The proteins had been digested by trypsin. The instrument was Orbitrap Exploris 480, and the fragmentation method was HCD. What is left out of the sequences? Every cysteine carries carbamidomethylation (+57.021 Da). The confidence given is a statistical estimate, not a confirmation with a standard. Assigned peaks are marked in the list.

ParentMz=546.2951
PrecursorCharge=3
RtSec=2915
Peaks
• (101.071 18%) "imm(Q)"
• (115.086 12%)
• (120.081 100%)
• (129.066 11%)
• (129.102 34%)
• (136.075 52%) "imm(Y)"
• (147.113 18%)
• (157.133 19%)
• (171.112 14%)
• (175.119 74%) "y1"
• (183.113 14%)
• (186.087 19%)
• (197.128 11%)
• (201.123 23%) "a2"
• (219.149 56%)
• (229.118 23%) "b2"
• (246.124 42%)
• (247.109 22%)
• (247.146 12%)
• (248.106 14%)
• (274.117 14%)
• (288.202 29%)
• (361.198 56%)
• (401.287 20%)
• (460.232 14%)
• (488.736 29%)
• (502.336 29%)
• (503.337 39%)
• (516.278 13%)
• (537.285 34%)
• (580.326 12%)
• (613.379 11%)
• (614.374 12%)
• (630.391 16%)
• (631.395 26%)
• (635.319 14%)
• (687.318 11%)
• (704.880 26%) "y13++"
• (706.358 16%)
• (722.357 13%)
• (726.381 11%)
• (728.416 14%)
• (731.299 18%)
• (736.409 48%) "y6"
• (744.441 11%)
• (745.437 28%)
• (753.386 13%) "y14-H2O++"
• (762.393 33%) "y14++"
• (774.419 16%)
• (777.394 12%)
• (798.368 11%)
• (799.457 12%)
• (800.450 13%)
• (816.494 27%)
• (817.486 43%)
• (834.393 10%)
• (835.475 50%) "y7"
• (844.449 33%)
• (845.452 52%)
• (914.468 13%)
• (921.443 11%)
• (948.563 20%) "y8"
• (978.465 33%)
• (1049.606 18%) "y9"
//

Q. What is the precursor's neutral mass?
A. In daltons, 1635.863, from (m/z − 1.00728) × 3.

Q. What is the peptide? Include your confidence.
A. IDSGSQTIVGVNKYR
Estimated probability: 0.99
Probably co-isolated: IGGSAM[Oxidation]EAIAR/2 at m/z 546.28, with b2 (171.112); y6 (706.358); y7 (777.394); y9 (921.443); y10 (978.465)